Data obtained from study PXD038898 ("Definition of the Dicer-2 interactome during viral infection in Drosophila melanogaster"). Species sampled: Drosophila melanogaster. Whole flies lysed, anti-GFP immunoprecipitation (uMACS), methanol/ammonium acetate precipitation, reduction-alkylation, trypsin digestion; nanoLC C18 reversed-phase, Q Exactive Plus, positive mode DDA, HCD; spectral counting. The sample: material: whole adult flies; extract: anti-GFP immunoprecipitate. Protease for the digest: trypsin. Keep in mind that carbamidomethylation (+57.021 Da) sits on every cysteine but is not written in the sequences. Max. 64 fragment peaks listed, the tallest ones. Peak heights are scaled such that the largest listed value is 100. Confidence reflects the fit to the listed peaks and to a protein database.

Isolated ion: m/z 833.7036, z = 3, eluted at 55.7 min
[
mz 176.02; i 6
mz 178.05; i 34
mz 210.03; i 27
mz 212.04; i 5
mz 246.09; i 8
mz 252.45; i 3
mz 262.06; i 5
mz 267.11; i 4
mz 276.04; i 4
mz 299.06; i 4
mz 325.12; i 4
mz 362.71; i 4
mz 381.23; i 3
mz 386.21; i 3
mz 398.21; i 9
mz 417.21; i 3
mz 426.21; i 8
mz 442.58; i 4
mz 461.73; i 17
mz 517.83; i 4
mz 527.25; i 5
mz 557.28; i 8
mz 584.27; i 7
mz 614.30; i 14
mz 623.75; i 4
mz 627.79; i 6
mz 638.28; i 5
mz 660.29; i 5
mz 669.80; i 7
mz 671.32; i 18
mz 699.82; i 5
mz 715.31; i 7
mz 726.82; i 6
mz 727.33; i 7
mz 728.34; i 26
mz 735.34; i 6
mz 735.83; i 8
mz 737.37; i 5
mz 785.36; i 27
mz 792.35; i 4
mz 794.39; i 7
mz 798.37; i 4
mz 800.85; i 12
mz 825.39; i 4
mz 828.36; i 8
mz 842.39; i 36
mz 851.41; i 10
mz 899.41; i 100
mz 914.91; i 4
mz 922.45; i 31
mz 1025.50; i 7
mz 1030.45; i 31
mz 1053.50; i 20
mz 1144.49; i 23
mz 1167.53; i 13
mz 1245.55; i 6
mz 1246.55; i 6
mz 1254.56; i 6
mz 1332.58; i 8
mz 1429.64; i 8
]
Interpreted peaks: 386.21 [y4]; 557.28 [y7 +GGG]; 614.30 [y8 +G]; 671.32 [y9 +G]; 728.34 [y10 +G]; 785.36 [y11 +G]; 842.39 [y12 +G]; 899.41 [y13 +G]; 1030.45 [y14 +M]; 1144.49 [y15 +N]; 1245.55 [y16 +T]; 1332.58 [y17 +S]; 398.21 [b4]; 737.37 [b9]; 794.39 [b10 +G]; 851.41 [b11 +G]; 426.21 [b11²⁺]; 922.45 [b12 +A]; 461.73 [b12²⁺]; 1053.50 [b13 +M]; 527.25 [b13²⁺]; 1167.53 [b14 +N]; 584.27 [b14²⁺]; 1254.56 [b15 +S]; 627.79 [b15²⁺]; 735.34 [b17²⁺ +TN]; 800.85 [b18²⁺ +M]; 914.91 [b22²⁺]; 417.21 [b11-H2O²⁺]; 669.80 [b16-NH3²⁺]; 726.82 [b17-NH3²⁺]; 792.35 [b18-NH3²⁺]; 1025.50 [a13]; 246.09 [internal MN]; 727.33 [b17-NH3²⁺ 13C]; 1246.55 [y16 13C]
Call: SGPRPGGGAGGAMNSTNMGGGGGGGGGGGPR [99%]
PTMs: none | Molecular formula: C95H155N39O37S2 | Calculated monoisotopic mass: 2498.0887 Da | Mass error: +0.1 ppm | Matched intensity: 75% | Bonds covered: 18 of 30 | Order not fixed by the main ion series: S1-R4, P5-A9, G28-R31